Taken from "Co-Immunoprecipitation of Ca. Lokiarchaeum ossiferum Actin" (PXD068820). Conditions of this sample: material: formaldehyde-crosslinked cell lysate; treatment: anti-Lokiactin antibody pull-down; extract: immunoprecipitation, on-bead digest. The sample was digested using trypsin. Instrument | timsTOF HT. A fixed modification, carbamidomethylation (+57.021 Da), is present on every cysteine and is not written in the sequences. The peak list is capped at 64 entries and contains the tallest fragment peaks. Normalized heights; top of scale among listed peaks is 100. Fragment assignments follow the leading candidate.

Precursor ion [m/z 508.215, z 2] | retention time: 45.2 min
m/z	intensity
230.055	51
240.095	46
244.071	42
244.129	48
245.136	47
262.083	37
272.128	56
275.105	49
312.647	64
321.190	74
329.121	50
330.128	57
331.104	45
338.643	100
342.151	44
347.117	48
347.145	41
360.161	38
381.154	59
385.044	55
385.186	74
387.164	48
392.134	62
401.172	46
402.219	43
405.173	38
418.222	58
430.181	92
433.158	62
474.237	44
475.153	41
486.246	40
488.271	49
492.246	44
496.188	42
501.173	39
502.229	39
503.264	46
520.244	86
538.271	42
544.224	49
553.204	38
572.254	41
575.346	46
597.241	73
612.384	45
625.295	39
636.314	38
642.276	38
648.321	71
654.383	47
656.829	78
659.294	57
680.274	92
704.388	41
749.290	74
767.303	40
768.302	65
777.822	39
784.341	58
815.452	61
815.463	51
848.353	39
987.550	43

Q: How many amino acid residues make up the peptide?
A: A total of 9 residues.

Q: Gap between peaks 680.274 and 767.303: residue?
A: The spacing comes out at 87.029. That corresponds to serine (S), residue mass 87.032.

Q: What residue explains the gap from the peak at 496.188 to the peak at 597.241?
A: The gap comes to 101.053. The residue that fits is threonine (T), residue mass 101.048.

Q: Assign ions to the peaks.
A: y4 (496.188), y5 +T (597.241), b3 +GDV (272.128), b5 +FT (520.244), b6 +C (680.274), b7 +S (767.303), b5-H2O (502.229), b7-H2O (749.290), b8-H2O (848.353), a3 (244.129), a5 (492.246)

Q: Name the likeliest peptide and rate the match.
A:
- GDVFTCSVM (very strong)

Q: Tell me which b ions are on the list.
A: b3, b5, b6 and b7.

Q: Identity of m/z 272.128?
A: m/z 272.128 corresponds to b3, i.e. the first 3 residues (GDV), charge 1+.